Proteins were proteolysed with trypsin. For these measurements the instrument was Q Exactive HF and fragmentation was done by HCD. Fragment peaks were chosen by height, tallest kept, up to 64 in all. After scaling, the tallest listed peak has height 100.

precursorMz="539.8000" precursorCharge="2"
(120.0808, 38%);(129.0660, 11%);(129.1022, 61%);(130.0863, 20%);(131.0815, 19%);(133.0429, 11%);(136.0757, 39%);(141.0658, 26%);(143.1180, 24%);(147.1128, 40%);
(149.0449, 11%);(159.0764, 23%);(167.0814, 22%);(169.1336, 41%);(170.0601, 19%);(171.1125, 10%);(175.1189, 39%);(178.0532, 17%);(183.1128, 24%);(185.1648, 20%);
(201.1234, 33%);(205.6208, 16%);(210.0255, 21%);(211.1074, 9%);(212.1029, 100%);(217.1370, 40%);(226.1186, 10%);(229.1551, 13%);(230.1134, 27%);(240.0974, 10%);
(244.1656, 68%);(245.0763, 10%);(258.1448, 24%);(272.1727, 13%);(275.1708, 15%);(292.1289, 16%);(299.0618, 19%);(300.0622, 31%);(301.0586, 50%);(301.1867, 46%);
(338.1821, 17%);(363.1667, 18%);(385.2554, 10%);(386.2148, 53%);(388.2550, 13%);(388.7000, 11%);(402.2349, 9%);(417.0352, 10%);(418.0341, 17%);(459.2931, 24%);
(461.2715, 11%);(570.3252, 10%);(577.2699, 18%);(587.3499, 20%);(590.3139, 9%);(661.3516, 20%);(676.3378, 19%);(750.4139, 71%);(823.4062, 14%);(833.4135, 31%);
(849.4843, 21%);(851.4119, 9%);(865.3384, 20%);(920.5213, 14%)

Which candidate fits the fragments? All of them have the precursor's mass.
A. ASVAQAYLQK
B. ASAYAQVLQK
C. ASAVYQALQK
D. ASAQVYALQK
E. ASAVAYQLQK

(C)
Series b and y, matched ions: 7 for A, 7 for B, 10 for C, 8 for D and 8 for E.

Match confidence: near certain, 99%
Interpreted peaks: 129.1022 (y1-18) | 130.0863 (y1-17) | 131.0815 (a2) | 136.0757 (immonium Y) | 141.0658 (b2-18) | 147.1128 (y1) | 159.0764 (b2) | 212.1029 (b3-18) | 230.1134 (b3) | 258.1448 (y2-17) | 275.1708 (y2) | 363.1667 (internal YQA) | 388.2550 (y3) | 459.2931 (y4) | 570.3252 (y5-17) | 587.3499 (y5) | 750.4139 (y6) | 849.4843 (y7) | 920.5213 (y8)